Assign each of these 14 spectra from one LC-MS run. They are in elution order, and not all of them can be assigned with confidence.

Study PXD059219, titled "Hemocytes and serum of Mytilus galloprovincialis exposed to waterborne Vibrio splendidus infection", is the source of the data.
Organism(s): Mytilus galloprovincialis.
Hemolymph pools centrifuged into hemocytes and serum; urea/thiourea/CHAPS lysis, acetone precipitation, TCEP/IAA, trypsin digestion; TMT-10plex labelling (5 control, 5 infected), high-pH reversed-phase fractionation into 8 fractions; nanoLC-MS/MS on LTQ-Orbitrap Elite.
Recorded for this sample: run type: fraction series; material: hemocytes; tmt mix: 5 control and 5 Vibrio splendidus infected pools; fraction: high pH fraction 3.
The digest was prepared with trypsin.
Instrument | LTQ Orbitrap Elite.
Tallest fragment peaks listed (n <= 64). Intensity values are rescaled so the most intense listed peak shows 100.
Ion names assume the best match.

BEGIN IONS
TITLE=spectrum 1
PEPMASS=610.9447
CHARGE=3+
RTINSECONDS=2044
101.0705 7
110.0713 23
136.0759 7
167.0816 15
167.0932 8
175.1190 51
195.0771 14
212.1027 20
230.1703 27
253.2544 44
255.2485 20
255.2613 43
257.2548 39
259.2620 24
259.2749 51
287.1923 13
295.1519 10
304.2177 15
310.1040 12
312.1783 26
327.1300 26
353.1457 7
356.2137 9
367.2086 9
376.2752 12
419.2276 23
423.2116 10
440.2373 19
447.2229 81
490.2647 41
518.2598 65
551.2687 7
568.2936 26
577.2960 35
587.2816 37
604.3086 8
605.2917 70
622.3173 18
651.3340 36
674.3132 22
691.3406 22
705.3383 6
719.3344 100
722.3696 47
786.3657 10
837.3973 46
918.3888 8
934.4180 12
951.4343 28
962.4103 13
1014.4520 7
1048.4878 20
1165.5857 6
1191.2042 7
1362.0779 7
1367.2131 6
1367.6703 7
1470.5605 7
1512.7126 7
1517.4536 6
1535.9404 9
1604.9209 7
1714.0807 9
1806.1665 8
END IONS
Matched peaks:
101.07: imm(Q)
110.07: imm(H)
175.12: y1
212.10: internal NP
230.17: tag ion
287.19: b1
295.15: y2-17
312.18: y2
327.13: internal PND
419.23: a2
423.21: y3-17
440.24: y3
447.22: b2
490.26: a3
518.26: b3
551.27: y4-17
568.29: y4
577.30: a4
587.28: b4-18
605.29: b4
651.33: y5-64
691.34: a5
719.33: b5
722.37: y6-64
786.37: y6
837.40: y7-64
951.43: y8-64
1048.49: y9-64
Possible identities:
  (+229.16)-GC(+57.02)ASNPNDAM(+15.99)QQHR - 0.99
PTMs: a TMT 6/10/11-plex tag on the N-terminus, carbamidomethylation on C2 and oxidation on M10 | Formula: C68[13C]4H116N25[15N]O26S2 | Precursor error: +1.2 ppm | From protein: Talin (MGAL_10B081162, A0A8B6F0P5) | Stretches of unproven order: P6-D8, A9-M10

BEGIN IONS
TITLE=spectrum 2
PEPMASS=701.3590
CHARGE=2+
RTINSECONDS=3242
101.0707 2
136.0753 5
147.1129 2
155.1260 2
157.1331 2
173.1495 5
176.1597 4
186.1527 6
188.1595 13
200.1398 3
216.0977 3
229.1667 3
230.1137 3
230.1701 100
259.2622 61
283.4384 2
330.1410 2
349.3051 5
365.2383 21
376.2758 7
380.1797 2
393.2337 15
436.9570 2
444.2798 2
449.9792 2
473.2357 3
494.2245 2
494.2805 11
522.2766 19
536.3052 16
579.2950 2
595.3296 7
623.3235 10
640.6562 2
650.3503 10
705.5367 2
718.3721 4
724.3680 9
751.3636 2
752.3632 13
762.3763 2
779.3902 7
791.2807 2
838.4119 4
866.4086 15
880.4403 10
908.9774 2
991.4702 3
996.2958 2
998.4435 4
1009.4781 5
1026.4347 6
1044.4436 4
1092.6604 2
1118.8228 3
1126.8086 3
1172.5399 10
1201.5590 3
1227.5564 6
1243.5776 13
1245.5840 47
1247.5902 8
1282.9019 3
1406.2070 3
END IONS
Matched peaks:
136.08: imm(Y)
230.17: tag ion
365.24: a1
376.28: y1
393.23: b1
494.28: a2
522.28: b2
536.31: y2
595.33: a3
623.32: b3
650.35: y3
724.37: a4
752.36: b4
779.39: y4
838.41: a5
866.41: b5
880.44: y5
991.47: y6-18
998.44: a6
1009.48: y6
1026.43: b6
Possible identities:
  (+229.16)-YETENC(+57.02)K(+229.16) - 0.55
  (+229.16)-YETEC(+57.02)NK(+229.16) - 0.20
These differ by one swap of neighbours.

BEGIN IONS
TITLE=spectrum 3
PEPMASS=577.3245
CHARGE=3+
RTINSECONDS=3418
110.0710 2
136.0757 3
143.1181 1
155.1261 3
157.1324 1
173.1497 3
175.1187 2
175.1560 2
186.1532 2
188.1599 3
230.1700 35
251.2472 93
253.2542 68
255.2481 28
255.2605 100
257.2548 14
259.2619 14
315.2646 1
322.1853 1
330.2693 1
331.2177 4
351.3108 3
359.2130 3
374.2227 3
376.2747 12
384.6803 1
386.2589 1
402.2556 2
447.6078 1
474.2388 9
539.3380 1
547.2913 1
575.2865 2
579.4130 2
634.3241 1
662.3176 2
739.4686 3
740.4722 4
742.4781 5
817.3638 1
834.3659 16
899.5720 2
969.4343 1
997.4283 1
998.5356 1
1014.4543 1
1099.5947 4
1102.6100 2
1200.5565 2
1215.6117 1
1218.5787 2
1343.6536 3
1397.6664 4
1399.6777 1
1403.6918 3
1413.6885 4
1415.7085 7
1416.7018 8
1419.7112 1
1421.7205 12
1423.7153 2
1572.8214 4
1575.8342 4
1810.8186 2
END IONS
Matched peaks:
136.08: imm(Y)
230.17: tag ion
331.22: a1
359.21: b1
376.27: y1
474.24: b2
547.29: a3
575.29: b3
634.32: a4
662.32: b4
834.37: b6
969.43: a7
997.43: b7
Possible identities:
  (+229.16)-EDTSGDYK(+229.16)K(+229.16) - 0.90
PTMs: a TMT 6/10/11-plex tag on the N-terminus, a TMT 6/10/11-plex tag on K8 and a TMT 6/10/11-plex tag on K9 | Formula: C67[13C]12H127N14[15N]3O25 | Precursor error: +0.8 ppm | From protein: Annexin (MGAL_10B077544, A0A8B6CAA6) | Stretches of unproven order: G5-D6

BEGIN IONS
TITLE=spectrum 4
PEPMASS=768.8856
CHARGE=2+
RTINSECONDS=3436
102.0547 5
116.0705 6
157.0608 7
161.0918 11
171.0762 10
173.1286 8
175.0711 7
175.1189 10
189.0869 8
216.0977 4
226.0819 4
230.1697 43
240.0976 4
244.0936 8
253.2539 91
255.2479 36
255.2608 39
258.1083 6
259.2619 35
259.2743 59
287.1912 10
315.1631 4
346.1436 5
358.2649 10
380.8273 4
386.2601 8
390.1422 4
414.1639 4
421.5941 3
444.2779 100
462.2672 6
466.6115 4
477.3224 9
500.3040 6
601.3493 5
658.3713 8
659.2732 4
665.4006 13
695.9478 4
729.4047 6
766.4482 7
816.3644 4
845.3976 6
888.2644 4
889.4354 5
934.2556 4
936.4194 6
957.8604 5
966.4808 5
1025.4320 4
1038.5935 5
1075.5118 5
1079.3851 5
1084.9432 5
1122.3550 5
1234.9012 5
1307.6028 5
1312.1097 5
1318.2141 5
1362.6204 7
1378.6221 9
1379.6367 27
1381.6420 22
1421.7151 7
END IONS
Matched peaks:
102.05: imm(E)
175.12: y1
230.17: tag ion
287.19: b1
358.26: a2
386.26: b2
462.27: y4
500.30: b3
601.35: b4
658.37: b5
729.40: b6
889.44: b7
936.42: y9
1075.51: b9
Possible identities:
  (+229.16)-GVNTGAC(+57.02)GESSLR - 0.90
PTMs: a TMT 6/10/11-plex tag on the N-terminus and carbamidomethylation on C7 | Formula: C58[13C]4H106N19[15N]O23S | Precursor error: +0.1 ppm | From protein: 4-aminobutyrate aminotransferase / (S)-3-amino-2-methylpropionate transaminase (MGAL_10B008661, A0A8B6H143) | Stretches of unproven order: G8-E9, S10-L12

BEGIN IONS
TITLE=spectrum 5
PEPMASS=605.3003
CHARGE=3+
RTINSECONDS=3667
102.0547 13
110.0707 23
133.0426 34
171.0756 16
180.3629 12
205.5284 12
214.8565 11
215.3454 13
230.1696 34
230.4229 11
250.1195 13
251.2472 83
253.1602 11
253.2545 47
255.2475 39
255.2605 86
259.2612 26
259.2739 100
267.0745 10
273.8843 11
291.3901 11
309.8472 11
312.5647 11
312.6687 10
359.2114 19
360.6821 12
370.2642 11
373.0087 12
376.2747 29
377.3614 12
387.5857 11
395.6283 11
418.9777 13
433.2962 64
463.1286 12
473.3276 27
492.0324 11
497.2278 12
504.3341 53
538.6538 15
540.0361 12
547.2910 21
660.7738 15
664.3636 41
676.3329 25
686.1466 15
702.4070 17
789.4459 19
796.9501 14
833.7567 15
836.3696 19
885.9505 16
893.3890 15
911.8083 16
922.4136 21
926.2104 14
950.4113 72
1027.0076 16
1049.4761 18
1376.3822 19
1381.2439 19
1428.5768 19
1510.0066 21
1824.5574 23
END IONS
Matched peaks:
102.05: imm(E)
133.04: imm(C(cam))
230.17: tag ion
359.21: b1
376.27: y1
433.30: y2
504.33: y3
547.29: b3
664.36: y4
676.33: b4
836.37: b5
893.39: b6
922.41: a7
950.41: b7
1049.48: b8
Possible identities:
  (+229.16)-ETSEC(+57.02)GGVTC(+57.02)AGK(+229.16) - 0.99
PTMs: a TMT 6/10/11-plex tag on the N-terminus, carbamidomethylation on C5, carbamidomethylation on C10 and a TMT 6/10/11-plex tag on K13 | Formula: C67[13C]8H126N18[15N]2O27S2 | Precursor error: +2.1 ppm | From protein: Metalloendopeptidase (MGAL_10B038792, A0A8B6CNH6) | Stretches of unproven order: T2-S3

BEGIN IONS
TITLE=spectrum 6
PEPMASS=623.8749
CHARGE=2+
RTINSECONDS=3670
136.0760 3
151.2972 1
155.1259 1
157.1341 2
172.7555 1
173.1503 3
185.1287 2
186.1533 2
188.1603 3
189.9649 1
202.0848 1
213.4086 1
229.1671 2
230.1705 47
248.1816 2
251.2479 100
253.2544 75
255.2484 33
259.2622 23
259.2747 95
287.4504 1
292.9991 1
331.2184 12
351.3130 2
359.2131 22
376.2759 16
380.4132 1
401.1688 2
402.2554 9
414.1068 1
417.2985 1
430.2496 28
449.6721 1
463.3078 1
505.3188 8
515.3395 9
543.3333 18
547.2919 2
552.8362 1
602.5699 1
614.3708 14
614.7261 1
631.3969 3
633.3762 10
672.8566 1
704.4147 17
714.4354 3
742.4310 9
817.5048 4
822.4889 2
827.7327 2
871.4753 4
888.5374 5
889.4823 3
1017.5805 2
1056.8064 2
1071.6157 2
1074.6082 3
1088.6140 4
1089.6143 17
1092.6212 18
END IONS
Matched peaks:
230.17: tag ion
331.22: a1
359.21: b1
376.28: y1
402.26: a2
430.25: b2
505.32: y2
515.34: a3
543.33: b3
614.37: b4
633.38: y3
704.41: y4
714.44: a5
742.43: b5
817.50: y5
871.48: b6
888.54: y6
Possible identities:
  (+229.16)-EAIAQEK(+229.16) - 0.99
PTMs: a TMT 6/10/11-plex tag on the N-terminus and a TMT 6/10/11-plex tag on K7 | Formula: C49[13C]8H97N11[15N]2O17 | Precursor error: +1.4 ppm | Stretches of unproven order: none

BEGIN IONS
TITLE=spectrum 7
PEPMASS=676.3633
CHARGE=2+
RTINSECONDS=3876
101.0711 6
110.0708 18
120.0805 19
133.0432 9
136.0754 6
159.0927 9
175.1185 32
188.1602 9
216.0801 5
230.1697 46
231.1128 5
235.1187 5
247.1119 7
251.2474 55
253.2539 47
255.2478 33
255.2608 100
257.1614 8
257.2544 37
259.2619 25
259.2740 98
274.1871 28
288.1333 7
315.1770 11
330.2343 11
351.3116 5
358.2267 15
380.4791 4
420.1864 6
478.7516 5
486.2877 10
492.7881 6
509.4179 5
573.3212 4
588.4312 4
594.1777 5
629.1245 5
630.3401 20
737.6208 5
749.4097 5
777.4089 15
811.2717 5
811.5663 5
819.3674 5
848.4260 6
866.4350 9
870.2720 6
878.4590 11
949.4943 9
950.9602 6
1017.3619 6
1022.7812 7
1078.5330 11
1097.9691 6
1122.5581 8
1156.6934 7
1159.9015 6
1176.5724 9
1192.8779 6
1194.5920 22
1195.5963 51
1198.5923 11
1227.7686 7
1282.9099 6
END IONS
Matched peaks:
101.07: imm(Q)
120.08: imm(F)
175.12: y1
230.17: tag ion
257.16: y2-17
274.19: y2
330.23: a1
358.23: b1
420.19: internal QSGF
486.29: b2
573.32: b3
630.34: b4
749.41: a5
777.41: b5
848.43: y8-18
866.44: y8
878.46: b6
949.49: b7
1078.53: b8
Possible identities:
  (+229.16)-QQSGFTAEVR - 0.99
PTMs: a TMT 6/10/11-plex tag on the N-terminus | Formula: C55[13C]4H95N16[15N]O19 | Precursor error: +1.9 ppm | Stretches of unproven order: none

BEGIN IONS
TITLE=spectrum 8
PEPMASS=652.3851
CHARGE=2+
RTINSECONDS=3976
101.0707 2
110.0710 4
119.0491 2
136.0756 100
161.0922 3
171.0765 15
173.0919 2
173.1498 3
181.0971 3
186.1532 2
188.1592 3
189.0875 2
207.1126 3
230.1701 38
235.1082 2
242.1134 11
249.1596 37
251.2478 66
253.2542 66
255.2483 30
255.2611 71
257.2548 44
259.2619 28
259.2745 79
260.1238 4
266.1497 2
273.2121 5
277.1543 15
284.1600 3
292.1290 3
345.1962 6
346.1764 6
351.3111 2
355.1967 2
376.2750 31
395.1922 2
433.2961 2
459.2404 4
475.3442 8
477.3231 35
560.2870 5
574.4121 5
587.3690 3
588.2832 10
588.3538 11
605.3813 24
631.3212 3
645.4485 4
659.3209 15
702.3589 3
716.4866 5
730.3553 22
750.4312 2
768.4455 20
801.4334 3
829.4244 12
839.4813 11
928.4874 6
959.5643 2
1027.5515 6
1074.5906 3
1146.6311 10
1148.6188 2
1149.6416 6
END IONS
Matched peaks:
230.17: tag ion
345.20: b1
376.28: y1
459.24: b2
475.34: y2
560.29: a3
574.41: y3
588.28: b3
631.32: a4
645.45: y4
659.32: b4
702.36: a5
716.49: y5
730.36: b5
801.43: a6
829.42: b6
928.49: b7
959.56: y7
Possible identities:
  (+229.16)-DNEAAVVK(+229.16) - 0.90
PTMs: a TMT 6/10/11-plex tag on the N-terminus and a TMT 6/10/11-plex tag on K8 | Formula: C51[13C]8H100N12[15N]2O18 | Precursor error: +0.6 ppm | From protein: Ras GTPase-activating-like protein IQGAP1 (MGAL_10B071058, A0A8B6EJ05) | Stretches of unproven order: none

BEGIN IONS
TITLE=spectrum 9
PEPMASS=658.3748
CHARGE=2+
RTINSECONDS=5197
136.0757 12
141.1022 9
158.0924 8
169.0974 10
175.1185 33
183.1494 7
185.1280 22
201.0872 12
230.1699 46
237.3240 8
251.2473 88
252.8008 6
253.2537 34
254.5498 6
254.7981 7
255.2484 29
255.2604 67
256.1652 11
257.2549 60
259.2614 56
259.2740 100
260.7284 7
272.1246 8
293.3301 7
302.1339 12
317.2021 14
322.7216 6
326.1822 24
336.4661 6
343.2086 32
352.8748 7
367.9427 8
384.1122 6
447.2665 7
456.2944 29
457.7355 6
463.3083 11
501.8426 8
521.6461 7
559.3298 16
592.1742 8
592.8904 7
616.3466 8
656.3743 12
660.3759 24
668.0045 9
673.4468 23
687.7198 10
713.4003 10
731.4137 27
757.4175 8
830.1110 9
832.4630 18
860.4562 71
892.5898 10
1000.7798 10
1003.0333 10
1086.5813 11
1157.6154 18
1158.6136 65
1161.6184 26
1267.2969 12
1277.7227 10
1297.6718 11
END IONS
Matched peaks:
158.09: y1-17
175.12: y1
230.17: tag ion
302.13: internal ETA
317.20: b1
326.18: y3-17
343.21: y3
456.29: y4
559.33: b3
656.37: y6
660.38: b4
713.40: b5-18
731.41: b5
757.42: y7
832.46: a6
860.46: b6
Possible identities:
  (+229.16)-SLETAELPAR - 0.99
PTMs: a TMT 6/10/11-plex tag on the N-terminus | Formula: C54[13C]4H99N14[15N]O19 | Precursor error: +0.3 ppm | Stretches of unproven order: L2-E3, P8-A9

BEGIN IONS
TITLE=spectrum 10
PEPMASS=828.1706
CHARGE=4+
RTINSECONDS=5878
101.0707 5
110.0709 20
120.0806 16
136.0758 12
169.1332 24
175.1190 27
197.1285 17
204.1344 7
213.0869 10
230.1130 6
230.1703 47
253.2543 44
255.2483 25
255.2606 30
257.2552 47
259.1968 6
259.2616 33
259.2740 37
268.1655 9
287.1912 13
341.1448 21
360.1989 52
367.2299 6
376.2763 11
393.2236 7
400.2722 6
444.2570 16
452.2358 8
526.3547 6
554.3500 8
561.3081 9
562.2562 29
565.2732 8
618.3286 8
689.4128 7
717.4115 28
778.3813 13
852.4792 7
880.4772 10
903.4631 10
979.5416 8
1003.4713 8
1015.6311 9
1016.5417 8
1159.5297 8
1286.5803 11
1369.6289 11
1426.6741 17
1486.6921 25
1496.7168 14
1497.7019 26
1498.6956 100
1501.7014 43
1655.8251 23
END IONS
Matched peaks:
101.07: imm(Q)
110.07: imm(H)
120.08: imm(F)
175.12: y1
230.17: tag ion
367.23: b1
393.22: y3
452.24: b7^2
561.31: b3
565.27: y5
618.33: b4
778.38: y7
903.46: b7
1016.54: b8
1286.58: y11
1486.69: y13
Possible identities:
  (+229.16)-HGHGVGEIPVATPDQVSLQENHNVGDFAR - 0.90
PTMs: a TMT 6/10/11-plex tag on the N-terminus | Formula: C140[13C]4H222N43[15N]O46 | Precursor error: +1.3 ppm | From protein: Cytochrome b561 domain-containing protein (MGAL_10B082362, A0A8B6HJA5) | Stretches of unproven order: G2-H3, V5-E7, P9-V16, S17-L18, Q19-H22, N23-V24, G25-D26, F27-A28

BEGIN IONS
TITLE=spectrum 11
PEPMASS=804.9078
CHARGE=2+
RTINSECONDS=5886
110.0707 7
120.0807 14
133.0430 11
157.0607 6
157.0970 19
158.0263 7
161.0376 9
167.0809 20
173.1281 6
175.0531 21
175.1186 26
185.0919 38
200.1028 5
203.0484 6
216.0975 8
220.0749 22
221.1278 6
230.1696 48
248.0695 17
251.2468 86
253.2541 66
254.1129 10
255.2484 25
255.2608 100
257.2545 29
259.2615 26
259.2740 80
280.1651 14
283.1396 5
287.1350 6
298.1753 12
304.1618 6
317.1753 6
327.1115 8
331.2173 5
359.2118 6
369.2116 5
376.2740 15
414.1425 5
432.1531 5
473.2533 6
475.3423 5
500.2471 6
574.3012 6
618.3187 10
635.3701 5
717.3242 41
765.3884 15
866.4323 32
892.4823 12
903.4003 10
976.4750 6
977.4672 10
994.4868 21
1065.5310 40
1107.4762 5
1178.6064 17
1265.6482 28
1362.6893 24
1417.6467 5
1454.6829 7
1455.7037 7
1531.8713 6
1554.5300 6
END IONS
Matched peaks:
133.04: imm(C(cam))
230.17: tag ion
331.22: a1
359.21: b1
376.27: y1
473.25: b2
475.34: y2
574.30: a3
635.37: y3
717.32: b4
892.48: y5
903.40: b5
Possible identities:
  (+229.16)-ENEDWAC(+57.02)VK(+229.16) - 0.90
PTMs: a TMT 6/10/11-plex tag on the N-terminus, carbamidomethylation on C7 and a TMT 6/10/11-plex tag on K9 | Formula: C64[13C]8H111N15[15N]2O22S | Precursor error: -0.6 ppm | Stretches of unproven order: E3-D4

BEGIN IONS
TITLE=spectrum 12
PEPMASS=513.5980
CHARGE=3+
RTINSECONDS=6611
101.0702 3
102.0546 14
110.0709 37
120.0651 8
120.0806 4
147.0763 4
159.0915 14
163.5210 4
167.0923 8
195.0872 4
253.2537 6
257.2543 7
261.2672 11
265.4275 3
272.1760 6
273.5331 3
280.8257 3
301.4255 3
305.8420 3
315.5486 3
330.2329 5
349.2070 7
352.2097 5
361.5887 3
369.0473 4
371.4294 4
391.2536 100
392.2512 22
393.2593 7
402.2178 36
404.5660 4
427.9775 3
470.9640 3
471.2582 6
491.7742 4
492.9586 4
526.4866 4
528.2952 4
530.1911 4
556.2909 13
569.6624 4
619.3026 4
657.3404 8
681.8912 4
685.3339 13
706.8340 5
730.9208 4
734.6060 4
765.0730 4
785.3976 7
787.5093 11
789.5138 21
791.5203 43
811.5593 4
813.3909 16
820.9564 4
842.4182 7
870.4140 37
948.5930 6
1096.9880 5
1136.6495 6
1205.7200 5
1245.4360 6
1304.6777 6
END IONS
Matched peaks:
101.07: imm(Q)
102.05: y1-18
110.07: imm(H)
120.07: y1
159.09: imm(W)
402.22: b2
528.30: a4
556.29: b4
657.34: a5
685.33: b5
785.40: a6
813.39: b6
842.42: a7
870.41: b7
Possible identities:
  (+229.16)-GDPGEQGHWIIT - 0.98
PTMs: a TMT 6/10/11-plex tag on the N-terminus | Formula: C66[13C]4H104N17[15N]O21 | Precursor error: -0.4 ppm | From protein: Uncharacterized protein (MGAL_10B026612, A0A8B6GEI5) | Stretches of unproven order: G1-D2, P3-G4, H8-I11

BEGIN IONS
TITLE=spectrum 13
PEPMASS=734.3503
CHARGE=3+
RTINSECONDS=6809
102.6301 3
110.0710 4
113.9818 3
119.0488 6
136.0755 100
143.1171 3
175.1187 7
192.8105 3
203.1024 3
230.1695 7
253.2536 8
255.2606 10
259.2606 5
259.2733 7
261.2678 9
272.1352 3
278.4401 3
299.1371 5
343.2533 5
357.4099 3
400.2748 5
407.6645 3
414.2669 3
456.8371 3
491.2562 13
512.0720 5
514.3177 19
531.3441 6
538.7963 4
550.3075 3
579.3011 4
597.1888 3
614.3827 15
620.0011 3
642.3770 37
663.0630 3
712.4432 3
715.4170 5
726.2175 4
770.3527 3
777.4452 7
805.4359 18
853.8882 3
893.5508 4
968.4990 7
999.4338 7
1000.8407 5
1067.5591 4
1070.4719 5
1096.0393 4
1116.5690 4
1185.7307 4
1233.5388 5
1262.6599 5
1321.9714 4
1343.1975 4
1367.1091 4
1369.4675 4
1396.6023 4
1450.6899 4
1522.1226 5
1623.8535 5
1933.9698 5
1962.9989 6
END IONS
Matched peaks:
136.08: imm(Y)
175.12: y1
203.10: internal TT
230.17: tag ion
272.14: y2-17
343.25: b1
400.27: b2
491.26: y4
514.32: b3
614.38: a4
642.38: b4
777.45: a5
805.44: b5
968.50: b6
999.43: y8
1070.47: y9
1233.54: y10
1396.60: y11
Possible identities:
  (+229.16)-LGNQYYYATEYDTTNR - 0.99
PTMs: a TMT 6/10/11-plex tag on the N-terminus | Formula: C95[13C]4H142N23[15N]O33 | Precursor error: +0.7 ppm | Stretches of unproven order: T9-D12, T13-N15

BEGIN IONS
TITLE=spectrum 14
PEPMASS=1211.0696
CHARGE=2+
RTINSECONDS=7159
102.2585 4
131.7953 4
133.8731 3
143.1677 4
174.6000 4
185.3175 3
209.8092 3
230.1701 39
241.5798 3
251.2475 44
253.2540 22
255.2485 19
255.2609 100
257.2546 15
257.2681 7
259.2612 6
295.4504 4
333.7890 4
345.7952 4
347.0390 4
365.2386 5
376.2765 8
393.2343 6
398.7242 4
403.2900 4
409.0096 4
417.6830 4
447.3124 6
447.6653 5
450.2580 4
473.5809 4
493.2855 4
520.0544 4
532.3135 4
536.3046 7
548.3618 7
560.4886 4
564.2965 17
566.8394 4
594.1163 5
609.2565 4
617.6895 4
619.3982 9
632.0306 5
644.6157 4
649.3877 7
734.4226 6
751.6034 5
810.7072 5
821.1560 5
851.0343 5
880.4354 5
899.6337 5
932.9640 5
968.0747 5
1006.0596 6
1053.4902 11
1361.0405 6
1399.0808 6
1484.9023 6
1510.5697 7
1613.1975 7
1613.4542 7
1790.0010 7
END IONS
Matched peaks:
230.17: tag ion
365.24: a1
376.28: y1
393.23: b1
447.31: y2
450.26: b2
536.30: a3
548.36: y3
564.30: b3
619.40: y4
734.42: y5
1053.49: b7
Possible identities:
  (+229.16)-YGNITC(+57.02)DAGDDEFDATAK(+229.16) - 0.99
PTMs: a TMT 6/10/11-plex tag on the N-terminus, carbamidomethylation on C6 and a TMT 6/10/11-plex tag on K18 | Formula: C97[13C]8H159N23[15N]2O38S | Precursor error: +1.6 ppm | From protein: Isoform a (AM593_03519, A0A3L5TRU1) | Stretches of unproven order: I4-D7, A8-F13